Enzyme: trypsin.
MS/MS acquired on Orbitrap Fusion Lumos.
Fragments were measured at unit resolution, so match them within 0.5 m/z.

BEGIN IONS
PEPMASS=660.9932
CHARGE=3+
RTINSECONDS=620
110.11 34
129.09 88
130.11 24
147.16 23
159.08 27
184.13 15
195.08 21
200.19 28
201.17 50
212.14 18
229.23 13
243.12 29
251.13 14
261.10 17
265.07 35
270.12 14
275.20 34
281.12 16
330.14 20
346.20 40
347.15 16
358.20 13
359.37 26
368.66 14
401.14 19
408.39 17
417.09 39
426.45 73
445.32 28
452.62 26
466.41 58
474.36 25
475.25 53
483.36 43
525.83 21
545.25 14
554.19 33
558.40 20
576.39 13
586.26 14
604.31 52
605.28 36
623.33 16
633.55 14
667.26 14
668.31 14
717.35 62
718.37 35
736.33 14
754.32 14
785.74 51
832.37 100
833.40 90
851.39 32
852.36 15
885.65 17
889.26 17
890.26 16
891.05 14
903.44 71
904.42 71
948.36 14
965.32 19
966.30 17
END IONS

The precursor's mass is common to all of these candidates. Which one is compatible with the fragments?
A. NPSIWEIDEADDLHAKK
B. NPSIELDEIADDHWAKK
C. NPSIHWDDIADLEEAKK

C, NPSIHWDDIADLEEAKK. b and y ion matches: 7 for A, 6 for B and 19 for C.

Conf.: very high, 99%
Matched peaks: {"147.16": "y1 +K", "275.20": "y2 +K", "346.20": "y3 +A", "475.25": "y4 +E", "604.31": "y5 +E", "717.35": "y6 +L", "832.37": "y7 +D", "903.44": "y8 +A", "785.74": "y13²⁺", "885.65": "y15²⁺ +SI", "212.14": "b2 +NP", "965.32": "b8", "483.36": "b8²⁺", "754.32": "b13²⁺", "129.09": "y1-H2O", "586.26": "y5-H2O", "195.08": "b2-NH3", "281.12": "b3-H2O", "474.36": "b8-H2O²⁺", "184.13": "a2", "359.37": "y6²⁺ or b6-H2O²⁺", "110.11": "imm. H", "159.08": "imm. W", "718.37": "y6+i"}